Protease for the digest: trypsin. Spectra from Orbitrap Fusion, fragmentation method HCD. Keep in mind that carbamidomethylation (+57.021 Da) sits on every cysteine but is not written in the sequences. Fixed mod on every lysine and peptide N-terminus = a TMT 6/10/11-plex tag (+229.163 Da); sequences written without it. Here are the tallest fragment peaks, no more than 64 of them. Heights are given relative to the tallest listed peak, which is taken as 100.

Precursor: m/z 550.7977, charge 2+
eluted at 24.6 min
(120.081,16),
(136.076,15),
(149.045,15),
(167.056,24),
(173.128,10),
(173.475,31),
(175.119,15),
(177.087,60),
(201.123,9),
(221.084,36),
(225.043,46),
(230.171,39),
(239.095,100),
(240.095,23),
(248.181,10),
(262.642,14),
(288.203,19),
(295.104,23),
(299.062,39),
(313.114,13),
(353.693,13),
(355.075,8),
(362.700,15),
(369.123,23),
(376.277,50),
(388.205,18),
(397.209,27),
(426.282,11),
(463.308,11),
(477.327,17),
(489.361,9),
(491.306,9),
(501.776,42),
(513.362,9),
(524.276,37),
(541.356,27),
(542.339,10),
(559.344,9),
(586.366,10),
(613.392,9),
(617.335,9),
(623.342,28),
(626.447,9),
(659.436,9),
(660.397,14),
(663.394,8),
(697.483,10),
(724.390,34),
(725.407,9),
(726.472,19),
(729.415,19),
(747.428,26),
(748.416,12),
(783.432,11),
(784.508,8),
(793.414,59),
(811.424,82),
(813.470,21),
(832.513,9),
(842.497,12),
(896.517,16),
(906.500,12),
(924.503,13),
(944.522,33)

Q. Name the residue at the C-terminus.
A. Alanine, written A.

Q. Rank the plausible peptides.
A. FM(ox)VTSISA
ID confidence: 98%

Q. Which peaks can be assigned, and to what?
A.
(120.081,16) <imm(F)>,
(136.076,15) <n/a>,
(149.045,15) <n/a>,
(167.056,24) <n/a>,
(173.128,10) <n/a>,
(173.475,31) <n/a>,
(175.119,15) <n/a>,
(177.087,60) <y2>,
(201.123,9) <n/a>,
(221.084,36) <n/a>,
(225.043,46) <n/a>,
(230.171,39) <intact tag>,
(239.095,100) <n/a>,
(240.095,23) <n/a>,
(248.181,10) <n/a>,
(262.642,14) <n/a>,
(288.203,19) <n/a>,
(295.104,23) <n/a>,
(299.062,39) <n/a>,
(313.114,13) <n/a>,
(353.693,13) <n/a>,
(355.075,8) <n/a>,
(362.700,15) <n/a>,
(369.123,23) <n/a>,
(376.277,50) <n/a>,
(388.205,18) <n/a>,
(397.209,27) <n/a>,
(426.282,11) <n/a>,
(463.308,11) <n/a>,
(477.327,17) <n/a>,
(489.361,9) <n/a>,
(491.306,9) <n/a>,
(501.776,42) <n/a>,
(513.362,9) <n/a>,
(524.276,37) <b2>,
(541.356,27) <n/a>,
(542.339,10) <n/a>,
(559.344,9) <b3-CH4SO>,
(586.366,10) <n/a>,
(613.392,9) <n/a>,
(617.335,9) <n/a>,
(623.342,28) <b3>,
(626.447,9) <n/a>,
(659.436,9) <n/a>,
(660.397,14) <b4-CH4SO>,
(663.394,8) <n/a>,
(697.483,10) <n/a>,
(724.390,34) <b4>,
(725.407,9) <n/a>,
(726.472,19) <n/a>,
(729.415,19) <n/a>,
(747.428,26) <b5-CH4SO>,
(748.416,12) <n/a>,
(783.432,11) <a5>,
(784.508,8) <n/a>,
(793.414,59) <b5-H2O>,
(811.424,82) <b5>,
(813.470,21) <n/a>,
(832.513,9) <n/a>,
(842.497,12) <n/a>,
(896.517,16) <a6>,
(906.500,12) <b6-H2O>,
(924.503,13) <b6>,
(944.522,33) <n/a>

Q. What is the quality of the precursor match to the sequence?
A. From the calculated m/z, 550.7966, an error of +2.0 ppm follows.

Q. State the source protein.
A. Uncharacterized protein (CHLRE_06g299000v5, A8IP00), residues 172 to 179.

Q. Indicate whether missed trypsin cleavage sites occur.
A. There are none.

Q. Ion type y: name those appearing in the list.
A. y2.